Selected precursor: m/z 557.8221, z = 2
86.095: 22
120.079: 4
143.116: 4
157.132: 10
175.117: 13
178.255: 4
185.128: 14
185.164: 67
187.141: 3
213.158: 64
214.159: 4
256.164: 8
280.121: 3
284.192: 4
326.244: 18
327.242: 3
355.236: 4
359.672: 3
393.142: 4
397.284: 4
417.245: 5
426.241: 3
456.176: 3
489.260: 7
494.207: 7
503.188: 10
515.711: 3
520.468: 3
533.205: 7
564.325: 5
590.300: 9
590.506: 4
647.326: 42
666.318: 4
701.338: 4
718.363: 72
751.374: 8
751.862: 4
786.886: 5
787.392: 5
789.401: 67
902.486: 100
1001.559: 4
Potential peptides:
- LVLAAGTWQR | 0.99
PTMs: none
Molecular formula: C51H83N15O13
Monoisotopic mass: 1113.6295 Da
Bonds covered: 8 of 9
Neutral mass: 1113.630 Da
Peak annotations:
86.095: L/I immonium
157.132: internal LA-CO
175.117: y1
185.128: internal LA
185.164: a2
213.158: b2
256.164: internal LAA
326.244: b3
355.236: internal VLAA
397.284: b4
489.260: y3
590.300: y4
647.326: y5
701.338: y6-NH3
718.363: y6
789.401: y7
902.486: y8
1001.559: y9

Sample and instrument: The sample: organism: Saccharomyces cerevisiae. Digestion protease: trypsin. These are HCD spectra.